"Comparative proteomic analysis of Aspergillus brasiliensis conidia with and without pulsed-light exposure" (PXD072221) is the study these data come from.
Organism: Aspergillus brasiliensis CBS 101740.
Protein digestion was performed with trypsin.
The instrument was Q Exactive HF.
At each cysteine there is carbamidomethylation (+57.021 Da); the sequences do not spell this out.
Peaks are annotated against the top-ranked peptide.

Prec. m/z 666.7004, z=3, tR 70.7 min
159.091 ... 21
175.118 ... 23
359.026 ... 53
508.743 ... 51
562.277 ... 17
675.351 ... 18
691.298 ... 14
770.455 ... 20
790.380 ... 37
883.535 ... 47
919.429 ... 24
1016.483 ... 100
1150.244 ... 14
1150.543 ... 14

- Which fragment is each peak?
  * 159.091 = W immonium
* 175.118 = y1+
* 508.743 = y8++
* 562.277 = y4+
* 675.351 = y5+
* 770.455 = b7+
* 790.380 = y6+
* 883.535 = b8+
* 919.429 = y7+
* 1016.483 = y8+

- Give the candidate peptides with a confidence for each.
  #1 KLGATIWLVPEDICQVR	0.99

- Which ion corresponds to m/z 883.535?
  The ion at m/z 883.535 is b8+, corresponding to the first 8 residues (KLGATIWL), charge 1+.

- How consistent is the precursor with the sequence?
  The error is +1.3 ppm, given a calculated m/z of 666.6995.

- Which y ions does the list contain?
  y1, y4, y5, y6, y7 and y8.